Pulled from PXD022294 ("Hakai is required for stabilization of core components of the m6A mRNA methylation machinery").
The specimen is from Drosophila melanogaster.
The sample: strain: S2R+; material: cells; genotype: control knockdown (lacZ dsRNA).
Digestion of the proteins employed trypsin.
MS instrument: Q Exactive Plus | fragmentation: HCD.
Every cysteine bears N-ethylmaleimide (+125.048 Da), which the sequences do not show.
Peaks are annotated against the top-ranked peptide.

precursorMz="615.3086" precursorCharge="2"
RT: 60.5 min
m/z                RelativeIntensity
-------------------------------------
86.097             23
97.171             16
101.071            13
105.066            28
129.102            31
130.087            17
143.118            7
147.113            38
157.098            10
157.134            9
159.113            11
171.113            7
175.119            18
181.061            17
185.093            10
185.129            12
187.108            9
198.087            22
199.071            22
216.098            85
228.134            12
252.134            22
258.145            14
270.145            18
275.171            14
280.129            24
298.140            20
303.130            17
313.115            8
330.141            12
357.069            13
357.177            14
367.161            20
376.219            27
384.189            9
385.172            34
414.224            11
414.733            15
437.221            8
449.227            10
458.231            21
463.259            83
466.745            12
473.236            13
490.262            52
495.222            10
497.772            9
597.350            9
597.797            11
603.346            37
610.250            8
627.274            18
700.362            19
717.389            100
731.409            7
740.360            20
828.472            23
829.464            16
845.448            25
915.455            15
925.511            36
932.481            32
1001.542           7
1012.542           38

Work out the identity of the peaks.
m/z 717.389: y6
m/z 490.262: y4
m/z 147.113: y1
m/z 603.346: y5
m/z 385.172: b4
m/z 932.481: y8
m/z 129.102: y1-H2O
m/z 376.219: y3
m/z 845.448: y7
m/z 280.129: b3-H2O
m/z 86.097: immonium L/I
m/z 199.071: b2
m/z 458.231: y8-NH3²⁺
m/z 740.360: b7
m/z 298.140: b3
m/z 367.161: b4-H2O
m/z 700.362: y6-NH3
m/z 270.145: a3
m/z 627.274: b6
m/z 130.087: y1-NH3
m/z 181.061: b2-H2O
m/z 915.455: y8-NH3
m/z 275.171: y2
m/z 357.177: a4
m/z 258.145: y2-NH3
m/z 101.071: immonium Q
m/z 473.236: y4-NH3
m/z 466.745: y8²⁺
m/z 228.134: NL internal
m/z 330.141: SQN internal
m/z 414.224: y7-H2O²⁺
m/z 159.113: SV-CO internal
m/z 495.222: b5-H2O
m/z 187.108: SV internal
m/z 610.250: b6-NH3

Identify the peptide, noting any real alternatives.
#1 [-17.0265]-QSVSQNLNTQK | confident, 99%
Likely interfering peptide: SQSPPSEQIVR (2+, m/z 614.32): y1 175.119, b2 216.098, b3 303.130, y6 731.409, y8 925.511, y9 1012.542